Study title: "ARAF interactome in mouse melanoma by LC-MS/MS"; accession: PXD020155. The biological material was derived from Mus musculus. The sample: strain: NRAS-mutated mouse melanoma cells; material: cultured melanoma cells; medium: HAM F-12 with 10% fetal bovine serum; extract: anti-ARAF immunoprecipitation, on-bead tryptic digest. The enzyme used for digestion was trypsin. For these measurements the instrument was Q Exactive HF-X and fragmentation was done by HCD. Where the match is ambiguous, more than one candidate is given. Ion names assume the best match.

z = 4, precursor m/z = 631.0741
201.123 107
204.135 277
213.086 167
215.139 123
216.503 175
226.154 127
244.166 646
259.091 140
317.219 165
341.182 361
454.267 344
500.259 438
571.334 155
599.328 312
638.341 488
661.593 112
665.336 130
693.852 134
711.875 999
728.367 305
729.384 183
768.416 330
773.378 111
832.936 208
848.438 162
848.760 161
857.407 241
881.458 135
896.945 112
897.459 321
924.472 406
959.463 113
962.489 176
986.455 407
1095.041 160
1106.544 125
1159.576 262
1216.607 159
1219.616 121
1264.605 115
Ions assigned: {"y2": 204.135, "internal EE": 259.091, "y3": 317.219, "b4": 500.259, "a5": 571.334, "b5": 599.328, "y11(2+)": 638.341, "y12(2+)": 711.875, "b6": 728.367, "y13(2+)": 768.416, "b19(3+)": 773.378, "y14(2+)": 832.936, "b7": 857.407, "y15(2+)": 897.459, "b8": 986.455, "b19(2+)": 1159.576}
Sequence: QRSQVEEELFSVRVQMEELGK (confidence 0.90)
Modified residues: none | Molecular formula: C107H177N31O37S | Theoretical neutral mass: 2520.2642 Da | Matched intensity: 53% | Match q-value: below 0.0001 | Species: Mus musculus | Order taken from the database: Q1-Q4, S11-E18, G20-K21